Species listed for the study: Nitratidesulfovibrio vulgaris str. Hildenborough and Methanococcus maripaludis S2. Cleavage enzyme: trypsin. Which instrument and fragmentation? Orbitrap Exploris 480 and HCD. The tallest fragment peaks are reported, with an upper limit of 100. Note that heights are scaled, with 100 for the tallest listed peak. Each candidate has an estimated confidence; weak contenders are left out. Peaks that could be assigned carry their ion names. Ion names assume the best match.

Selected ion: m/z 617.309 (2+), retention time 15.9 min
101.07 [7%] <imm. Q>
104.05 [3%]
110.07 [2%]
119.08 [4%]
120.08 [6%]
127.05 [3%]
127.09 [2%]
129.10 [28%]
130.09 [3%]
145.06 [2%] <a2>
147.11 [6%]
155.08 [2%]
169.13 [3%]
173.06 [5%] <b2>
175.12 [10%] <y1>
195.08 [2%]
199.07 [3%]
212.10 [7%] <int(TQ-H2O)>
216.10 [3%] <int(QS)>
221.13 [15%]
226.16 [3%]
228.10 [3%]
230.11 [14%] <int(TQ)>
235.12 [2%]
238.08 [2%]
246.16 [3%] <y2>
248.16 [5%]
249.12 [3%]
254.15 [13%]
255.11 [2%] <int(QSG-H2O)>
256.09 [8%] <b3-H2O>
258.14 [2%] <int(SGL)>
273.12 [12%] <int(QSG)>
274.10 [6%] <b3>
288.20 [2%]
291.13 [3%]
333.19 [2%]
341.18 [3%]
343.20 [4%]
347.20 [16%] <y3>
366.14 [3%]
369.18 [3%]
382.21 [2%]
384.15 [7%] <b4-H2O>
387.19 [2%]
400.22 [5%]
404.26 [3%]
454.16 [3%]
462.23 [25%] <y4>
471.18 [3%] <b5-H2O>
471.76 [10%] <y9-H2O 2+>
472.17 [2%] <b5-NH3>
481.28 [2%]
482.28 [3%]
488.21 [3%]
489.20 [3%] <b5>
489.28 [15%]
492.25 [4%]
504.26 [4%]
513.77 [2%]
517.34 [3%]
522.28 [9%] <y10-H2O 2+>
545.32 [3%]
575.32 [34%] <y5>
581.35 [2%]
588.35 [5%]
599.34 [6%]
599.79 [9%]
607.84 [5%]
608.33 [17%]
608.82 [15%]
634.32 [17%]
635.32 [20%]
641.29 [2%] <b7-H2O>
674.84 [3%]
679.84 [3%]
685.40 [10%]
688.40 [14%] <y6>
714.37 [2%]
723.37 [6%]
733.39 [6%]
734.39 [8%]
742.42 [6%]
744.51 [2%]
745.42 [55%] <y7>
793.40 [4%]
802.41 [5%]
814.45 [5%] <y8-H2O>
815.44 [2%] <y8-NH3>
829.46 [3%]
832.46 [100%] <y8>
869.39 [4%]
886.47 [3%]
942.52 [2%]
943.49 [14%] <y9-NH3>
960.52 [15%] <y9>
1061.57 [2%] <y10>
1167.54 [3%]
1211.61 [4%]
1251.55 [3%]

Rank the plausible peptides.
* GDTQSGLIDTAR (confidence 99%)
Likely also present: TFGTPHGGGGPGSGPVGVSAR (3+, m/z 617.98): 249.12 -> b2, 333.19 -> y3, 489.28 -> y5, 588.35 -> y6, 685.40 -> y7, 742.42 -> y8, 829.46 -> y9, 869.39 -> b10, 886.47 -> y10, 1211.61 -> y15